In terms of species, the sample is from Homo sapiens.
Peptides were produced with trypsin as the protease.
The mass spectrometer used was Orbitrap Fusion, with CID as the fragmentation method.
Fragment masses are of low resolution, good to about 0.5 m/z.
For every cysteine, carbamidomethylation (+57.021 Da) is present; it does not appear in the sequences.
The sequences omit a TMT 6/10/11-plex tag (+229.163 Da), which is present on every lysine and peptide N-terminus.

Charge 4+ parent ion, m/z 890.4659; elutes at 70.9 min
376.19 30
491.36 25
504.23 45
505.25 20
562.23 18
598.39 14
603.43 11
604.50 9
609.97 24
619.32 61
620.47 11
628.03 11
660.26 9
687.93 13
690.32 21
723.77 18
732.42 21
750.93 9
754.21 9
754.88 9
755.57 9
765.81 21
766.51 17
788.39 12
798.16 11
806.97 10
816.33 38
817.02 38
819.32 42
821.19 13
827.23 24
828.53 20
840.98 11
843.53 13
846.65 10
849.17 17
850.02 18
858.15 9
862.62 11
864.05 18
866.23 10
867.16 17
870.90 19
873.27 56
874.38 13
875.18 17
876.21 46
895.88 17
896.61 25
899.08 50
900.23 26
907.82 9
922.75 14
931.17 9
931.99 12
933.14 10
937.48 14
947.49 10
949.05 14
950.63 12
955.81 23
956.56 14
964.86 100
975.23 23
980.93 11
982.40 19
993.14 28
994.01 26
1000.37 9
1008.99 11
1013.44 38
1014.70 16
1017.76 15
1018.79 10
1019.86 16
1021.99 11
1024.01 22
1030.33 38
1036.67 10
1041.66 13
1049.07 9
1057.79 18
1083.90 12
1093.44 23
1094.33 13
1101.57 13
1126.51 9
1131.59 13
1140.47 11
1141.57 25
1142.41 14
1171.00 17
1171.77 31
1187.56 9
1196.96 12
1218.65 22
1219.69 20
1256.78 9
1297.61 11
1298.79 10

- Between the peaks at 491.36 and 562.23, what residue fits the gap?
  A residue mass of 71.04, that of alanine (A), matches the observed gap of 70.87.

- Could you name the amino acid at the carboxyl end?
  K = lysine.

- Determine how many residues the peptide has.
  Peptide length = 31 residues.

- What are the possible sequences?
  1. QLLQMCQSPGGAGGTVLGEAPDVLSMLGADK (99%)

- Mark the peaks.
  964.86  b17(2+)
619.32  y4
873.27  y15(2+)
899.08  b16-H2O(2+)
816.33  y14(2+)
1030.33  y19(2+)
376.19  y1
1141.57  b21(2+)
491.36  y2
1218.65  b8
732.42  y5
1219.69  b8 13C
562.23  y3
1057.79  b19(2+)
1171.00  y23(2+)
922.75  y16(2+)
843.53  b5
1131.59  b7
950.63  y7
1297.61  b9-H2O
620.47  y4 13C
1298.79  b9-H2O 13C

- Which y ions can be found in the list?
  y1, y2, y3, y4, y5, y7, y14, y15, y16, y19 and y23.